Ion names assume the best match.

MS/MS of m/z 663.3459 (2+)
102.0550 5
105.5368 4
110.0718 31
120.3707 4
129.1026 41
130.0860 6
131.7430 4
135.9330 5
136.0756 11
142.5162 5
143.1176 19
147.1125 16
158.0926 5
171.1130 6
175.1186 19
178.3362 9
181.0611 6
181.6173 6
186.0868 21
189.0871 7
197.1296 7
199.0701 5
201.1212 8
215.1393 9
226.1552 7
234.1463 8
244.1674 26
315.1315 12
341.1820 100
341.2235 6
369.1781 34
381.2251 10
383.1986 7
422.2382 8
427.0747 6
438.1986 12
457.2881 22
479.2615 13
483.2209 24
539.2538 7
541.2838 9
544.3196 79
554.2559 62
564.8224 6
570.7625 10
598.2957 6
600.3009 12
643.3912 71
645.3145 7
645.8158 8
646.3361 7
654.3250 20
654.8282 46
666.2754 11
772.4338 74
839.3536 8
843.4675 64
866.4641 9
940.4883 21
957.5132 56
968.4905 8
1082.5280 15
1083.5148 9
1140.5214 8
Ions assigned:
mz,ion
147.1125,y1
244.1674,y2
457.2881,y4
544.3196,y5
643.3912,y6
772.4338,y7
843.4675,y8
422.2382,y8(2+)
957.5132,y9
479.2615,y9(2+)
199.0701,b2
369.1781,b4
483.2209,b5
554.2559,b6
1082.5280,b11
129.1026,y1-18
130.0860,y1-17
226.1552,y2-18
940.4883,y9-17
181.0611,b2-18
666.2754,b7-17
341.1820,a4
654.8282,parent-17(2+)
143.1176,internal GI-28
158.0926,internal NA-28
171.1130,internal GI
186.0868,internal NA
315.1315,internal NAE
102.0550,immonium E
Suggested sequence: (-17.03)-QSGINAEVSGRPK [firm]
Mods: cyclisation to pyroglutamate on the N-terminus | Calculated mass: 1324.6735 Da | Precursor mass error: +2.8 ppm | Intensity explained: 74% | Bonds covered: 9 of 12 | Protein: GTP pyrophosphokinase (VC_2451, H9L4Q9) | Protein's organism: Vibrio cholerae | Order not shown by the fragments: Q1-S2, G3-I4, G10-R11

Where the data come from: The sample originates from Vibrio cholerae O1 biovar El Tor str. N16961. Experimental condition: strain: N16961; material: membrane fraction; fraction: gel band 10. enzyme=trypsin. Acquisition instrument: Orbitrap Fusion Lumos.